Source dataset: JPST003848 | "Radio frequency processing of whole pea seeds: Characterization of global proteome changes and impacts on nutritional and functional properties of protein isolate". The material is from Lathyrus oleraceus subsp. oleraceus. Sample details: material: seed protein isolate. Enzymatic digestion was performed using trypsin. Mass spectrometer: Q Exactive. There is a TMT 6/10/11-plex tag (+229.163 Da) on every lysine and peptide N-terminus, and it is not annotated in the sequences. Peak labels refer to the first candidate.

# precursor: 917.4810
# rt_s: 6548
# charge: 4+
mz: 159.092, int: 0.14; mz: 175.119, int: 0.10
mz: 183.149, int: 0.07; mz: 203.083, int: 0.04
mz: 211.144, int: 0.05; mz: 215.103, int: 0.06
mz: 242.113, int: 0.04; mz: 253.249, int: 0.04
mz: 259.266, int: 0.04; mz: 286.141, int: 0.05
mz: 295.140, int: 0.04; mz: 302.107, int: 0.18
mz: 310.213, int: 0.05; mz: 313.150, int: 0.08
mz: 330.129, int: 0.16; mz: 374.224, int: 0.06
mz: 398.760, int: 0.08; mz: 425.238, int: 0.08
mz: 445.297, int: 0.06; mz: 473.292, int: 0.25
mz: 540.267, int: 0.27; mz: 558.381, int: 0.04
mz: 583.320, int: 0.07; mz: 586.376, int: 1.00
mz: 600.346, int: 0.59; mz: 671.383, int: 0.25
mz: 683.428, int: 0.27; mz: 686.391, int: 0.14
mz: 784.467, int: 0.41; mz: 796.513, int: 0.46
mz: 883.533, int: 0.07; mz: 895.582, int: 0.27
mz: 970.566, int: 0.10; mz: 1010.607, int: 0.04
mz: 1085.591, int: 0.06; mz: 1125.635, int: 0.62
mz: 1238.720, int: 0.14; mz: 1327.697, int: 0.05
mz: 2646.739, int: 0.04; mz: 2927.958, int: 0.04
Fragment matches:
mz,ion
175.119,y1+
600.346,y6+
671.383,y7+
784.467,y8+
883.533,y9+
970.566,y10+
1085.591,y11+
1327.697,y14+
374.224,b2+
473.292,b3+
586.376,b4+
683.428,b5+
796.513,b6+
895.582,b7+
1010.607,b8+
1125.635,b9+
1238.720,b10+
583.320,y6-NH3+
445.297,a3+
558.381,a4+
183.149,internal-LP-CO
203.083,internal-MA
211.144,internal-LP
215.103,internal-VD
242.113,internal-PGS
286.141,internal-AVD
310.213,internal-VLP
313.150,internal-APGS
330.129,internal-VDD
425.238,internal-PIVD
540.267,internal-PIVDD
159.092,immonium W
Candidates:
1. GSVLPIVDDIMAVDWVADDVNGADSVLAPGSAIR | near certain
Mods: only the fixed ones; Calculated monoisotopic mass: 3665.8814 Da; Precursor error: +3.7 ppm; Bonds covered: 17 of 33; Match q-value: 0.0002; Neutral mass: 3665.895 Da; Residues the ladder does not order: G1-S2, M11-V20, N21-A23, P29-I33